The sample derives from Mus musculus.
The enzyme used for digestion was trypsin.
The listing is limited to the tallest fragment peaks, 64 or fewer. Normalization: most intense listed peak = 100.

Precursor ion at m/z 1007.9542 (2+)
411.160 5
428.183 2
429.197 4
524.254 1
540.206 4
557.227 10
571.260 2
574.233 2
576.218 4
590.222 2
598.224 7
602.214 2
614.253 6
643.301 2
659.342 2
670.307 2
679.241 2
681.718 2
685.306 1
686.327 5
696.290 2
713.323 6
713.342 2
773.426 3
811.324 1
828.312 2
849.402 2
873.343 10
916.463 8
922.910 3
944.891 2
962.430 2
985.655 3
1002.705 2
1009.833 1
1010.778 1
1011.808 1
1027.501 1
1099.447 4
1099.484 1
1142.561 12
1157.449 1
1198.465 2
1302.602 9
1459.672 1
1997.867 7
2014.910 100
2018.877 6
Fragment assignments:
2014.910	parent
1142.561	y11
873.343	b7
557.227	b4
1302.602	y12
916.463	y9
713.323	b6
614.253	b5
411.160	b3-NH3
1099.447	b9
540.206	b4-NH3
428.183	b3
849.402	y16-H2O^2
643.301	y12-NH3^2
659.342	y6
696.290	b6-NH3
1027.501	y10-H2O
Top candidate: [+57.0215]-NQQEGVC[+57.0215]PEGSIDNSPVK [speculative, 35%]
Precursor neutral mass: 2013.894 Da